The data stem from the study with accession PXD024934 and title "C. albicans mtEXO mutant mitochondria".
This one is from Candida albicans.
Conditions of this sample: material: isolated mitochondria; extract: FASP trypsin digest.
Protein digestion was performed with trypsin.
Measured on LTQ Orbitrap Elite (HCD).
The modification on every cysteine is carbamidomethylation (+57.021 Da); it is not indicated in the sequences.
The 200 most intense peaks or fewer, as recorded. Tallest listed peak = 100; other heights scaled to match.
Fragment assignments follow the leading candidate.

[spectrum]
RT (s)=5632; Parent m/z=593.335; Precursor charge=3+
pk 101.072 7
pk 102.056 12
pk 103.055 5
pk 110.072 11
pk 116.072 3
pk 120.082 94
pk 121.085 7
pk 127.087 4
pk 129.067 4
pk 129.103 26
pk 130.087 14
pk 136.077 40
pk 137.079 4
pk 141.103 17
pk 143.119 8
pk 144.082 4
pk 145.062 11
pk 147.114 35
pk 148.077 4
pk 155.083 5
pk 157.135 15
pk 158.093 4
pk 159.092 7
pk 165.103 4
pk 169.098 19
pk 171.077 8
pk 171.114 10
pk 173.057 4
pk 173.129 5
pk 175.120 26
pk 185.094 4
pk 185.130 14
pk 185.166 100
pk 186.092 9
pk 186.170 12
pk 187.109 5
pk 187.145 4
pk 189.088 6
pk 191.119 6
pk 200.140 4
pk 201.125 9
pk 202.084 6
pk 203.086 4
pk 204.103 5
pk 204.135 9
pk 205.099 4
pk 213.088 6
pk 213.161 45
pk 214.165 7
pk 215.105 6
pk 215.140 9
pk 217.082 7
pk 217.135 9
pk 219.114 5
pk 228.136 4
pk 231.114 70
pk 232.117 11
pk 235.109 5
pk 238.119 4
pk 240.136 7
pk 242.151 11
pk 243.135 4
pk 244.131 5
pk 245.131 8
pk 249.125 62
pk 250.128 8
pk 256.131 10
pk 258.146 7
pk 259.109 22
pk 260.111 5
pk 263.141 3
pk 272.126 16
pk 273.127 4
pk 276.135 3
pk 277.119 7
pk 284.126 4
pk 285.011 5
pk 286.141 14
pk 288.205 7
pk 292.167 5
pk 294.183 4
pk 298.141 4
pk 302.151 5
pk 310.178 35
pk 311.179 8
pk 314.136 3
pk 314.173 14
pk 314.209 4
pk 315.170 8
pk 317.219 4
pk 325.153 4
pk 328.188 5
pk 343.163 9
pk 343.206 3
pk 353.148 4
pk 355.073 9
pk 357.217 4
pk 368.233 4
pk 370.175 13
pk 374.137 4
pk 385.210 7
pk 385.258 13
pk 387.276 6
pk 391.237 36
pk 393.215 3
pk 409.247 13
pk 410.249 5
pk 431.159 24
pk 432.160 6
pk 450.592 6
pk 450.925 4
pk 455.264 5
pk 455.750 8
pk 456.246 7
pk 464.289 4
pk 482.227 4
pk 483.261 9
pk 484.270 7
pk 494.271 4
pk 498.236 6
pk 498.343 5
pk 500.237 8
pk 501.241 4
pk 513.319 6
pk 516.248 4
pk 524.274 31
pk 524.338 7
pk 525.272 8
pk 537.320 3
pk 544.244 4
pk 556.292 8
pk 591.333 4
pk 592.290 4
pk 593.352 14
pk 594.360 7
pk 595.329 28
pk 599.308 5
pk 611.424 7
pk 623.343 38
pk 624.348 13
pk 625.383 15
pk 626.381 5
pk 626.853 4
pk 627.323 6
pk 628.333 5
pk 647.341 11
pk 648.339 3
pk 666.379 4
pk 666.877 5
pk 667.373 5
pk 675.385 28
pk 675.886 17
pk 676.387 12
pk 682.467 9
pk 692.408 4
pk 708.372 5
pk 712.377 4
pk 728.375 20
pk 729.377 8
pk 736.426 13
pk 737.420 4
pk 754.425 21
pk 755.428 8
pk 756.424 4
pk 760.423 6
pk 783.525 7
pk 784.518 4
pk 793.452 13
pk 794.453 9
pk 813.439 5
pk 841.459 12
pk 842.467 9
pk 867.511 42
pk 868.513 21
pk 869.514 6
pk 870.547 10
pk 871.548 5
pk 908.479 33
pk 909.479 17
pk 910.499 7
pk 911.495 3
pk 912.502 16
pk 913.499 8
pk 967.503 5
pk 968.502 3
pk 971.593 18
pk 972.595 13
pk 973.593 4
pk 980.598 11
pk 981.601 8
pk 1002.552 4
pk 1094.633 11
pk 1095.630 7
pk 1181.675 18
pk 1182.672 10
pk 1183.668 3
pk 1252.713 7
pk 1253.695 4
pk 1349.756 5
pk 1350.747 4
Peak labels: 102.056 [imm(E)]; 110.072 [imm(H)]; 158.093 [y1-17]; 175.120 [y1]; 185.166 [a2]; 186.170 [a2 isotope]; 213.161 [b2]; 214.165 [b2 isotope]; 238.119 [int. PAS-18]; 256.131 [int. PAS]; 284.126 [int. DPA]; 288.205 [y2]; 314.136 [int. TDP]; 314.209 [b3]; 315.170 [int. SNI]; 370.175 [int. PASN]; 387.276 [y3]; 483.261 [int. PASNI]; 524.338 [y4]; 591.333 [y10^2+]; 625.383 [y5]; 626.381 [y5 isotope]; 626.853 [y11^2+]; 666.379 [y12-18^2+]; 666.877 [y12-17^2+]; 667.373 [y12-17^2+ isotope]; 675.385 [y12^2+]; 675.886 [y12^2+ isotope]; 676.387 [y12^2+ 2nd isotope]; 754.425 [y6]; 755.428 [y6 isotope]; 867.511 [y7]; 868.513 [y7 isotope]; 869.514 [y7 2nd isotope]; 980.598 [y8]; 981.601 [y8 isotope]; 1094.633 [y9]; 1095.630 [y9 isotope]; 1181.675 [y10]; 1182.672 [y10 isotope]; 1183.668 [y10 2nd isotope]; 1252.713 [y11]; 1349.756 [y12]
Matches: {"IVTDPASNILETHVIR": "99%"}
Modifications: none
Molecular formula: C78H132N22O25
Matched intensity: 26%
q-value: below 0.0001
Organism: Candida albicans
Neutral mass: 1776.983 Da
Apparently also in the isolation window: VLTSTALIPIR [z=2] - 385.258 [y3]; 498.343 [y4]; 611.424 [y5]; 682.467 [y6]; 870.547 [y8]; 971.593 [y9]